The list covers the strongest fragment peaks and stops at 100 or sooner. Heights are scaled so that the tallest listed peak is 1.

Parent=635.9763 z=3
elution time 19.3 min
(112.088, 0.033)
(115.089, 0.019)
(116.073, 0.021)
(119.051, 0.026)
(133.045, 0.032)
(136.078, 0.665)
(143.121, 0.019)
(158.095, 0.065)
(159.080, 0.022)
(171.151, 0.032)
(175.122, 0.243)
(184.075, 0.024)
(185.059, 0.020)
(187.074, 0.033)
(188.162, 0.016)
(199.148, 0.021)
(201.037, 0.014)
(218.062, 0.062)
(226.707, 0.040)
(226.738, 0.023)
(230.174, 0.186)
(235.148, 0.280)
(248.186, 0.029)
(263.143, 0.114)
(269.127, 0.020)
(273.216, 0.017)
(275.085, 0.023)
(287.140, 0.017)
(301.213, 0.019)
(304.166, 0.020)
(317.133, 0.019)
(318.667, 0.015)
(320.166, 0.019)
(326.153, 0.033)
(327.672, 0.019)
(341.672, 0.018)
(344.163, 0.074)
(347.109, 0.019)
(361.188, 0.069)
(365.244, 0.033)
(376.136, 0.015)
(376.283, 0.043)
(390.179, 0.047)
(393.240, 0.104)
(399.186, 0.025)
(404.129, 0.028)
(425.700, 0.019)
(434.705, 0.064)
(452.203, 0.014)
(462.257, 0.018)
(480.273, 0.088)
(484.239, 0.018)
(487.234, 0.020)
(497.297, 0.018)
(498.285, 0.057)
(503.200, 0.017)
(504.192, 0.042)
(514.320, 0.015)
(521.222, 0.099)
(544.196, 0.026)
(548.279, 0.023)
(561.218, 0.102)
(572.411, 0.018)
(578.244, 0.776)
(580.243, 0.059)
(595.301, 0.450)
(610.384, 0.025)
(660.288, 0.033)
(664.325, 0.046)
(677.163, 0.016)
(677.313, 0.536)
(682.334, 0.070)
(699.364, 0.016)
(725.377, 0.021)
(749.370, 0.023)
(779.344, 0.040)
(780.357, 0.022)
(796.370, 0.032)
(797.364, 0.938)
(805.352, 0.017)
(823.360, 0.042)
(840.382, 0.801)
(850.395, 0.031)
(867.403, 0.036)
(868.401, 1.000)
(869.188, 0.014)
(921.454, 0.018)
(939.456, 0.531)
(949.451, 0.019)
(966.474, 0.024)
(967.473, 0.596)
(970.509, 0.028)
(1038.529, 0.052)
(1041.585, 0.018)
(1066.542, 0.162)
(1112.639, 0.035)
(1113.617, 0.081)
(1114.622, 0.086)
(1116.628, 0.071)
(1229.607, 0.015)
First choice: [+229.1629]-YSN[+0.9840]SDAVVYVGC[+57.0215]GER [near certain, 99%]
PTMs: a TMT 6/10/11-plex tag on the N-terminus, deamidation on N3 and carbamidomethylation on C12
Bonds covered: 14 of 14
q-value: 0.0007
Order not fixed by the main ion series: none
Fragment ions:
112.09  R-NH3 immonium
133.05  C(cam) immonium
136.08  Y immonium
158.10  y1-NH3
159.08  int. DA-CO
171.15  int. VV-CO
175.12  y1
187.07  int. DA
199.15  int. VV
218.06  int. GC[+57.0215]
230.17  cleaved tag
235.15  int. VY-CO
263.14  int. VY
275.09  int. GC[+57.0215]G
287.14  y2-NH3
304.17  y2
317.13  int. VGC[+57.0215]
320.17  int. YVG
344.16  y3-NH3
347.11  int. C[+57.0215]GE
361.19  y3
365.24  a1
393.24  b1
404.13  int. GC[+57.0215]GE
462.26  b2-H2O
480.27  b2
504.19  y4-NH3
521.22  y4
561.22  y5-NH3
578.24  y5
595.30  b3
660.29  y6-NH3
664.33  b4-H2O
677.31  y6
682.33  b4
797.36  b5
823.36  y7-NH3
840.38  y7
850.40  b6-H2O
868.40  b6
939.46  y8
967.47  b7
1038.53  y9
1066.54  b8
1229.61  b9

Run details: The sample is from Arabidopsis thaliana. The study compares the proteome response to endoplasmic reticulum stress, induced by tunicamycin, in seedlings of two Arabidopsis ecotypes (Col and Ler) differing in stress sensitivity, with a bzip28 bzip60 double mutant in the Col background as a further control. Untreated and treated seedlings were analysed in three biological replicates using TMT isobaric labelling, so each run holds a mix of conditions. The sample: material: whole seedlings. Protease used: trypsin. Instrument: Q Exactive (fragmentation by HCD).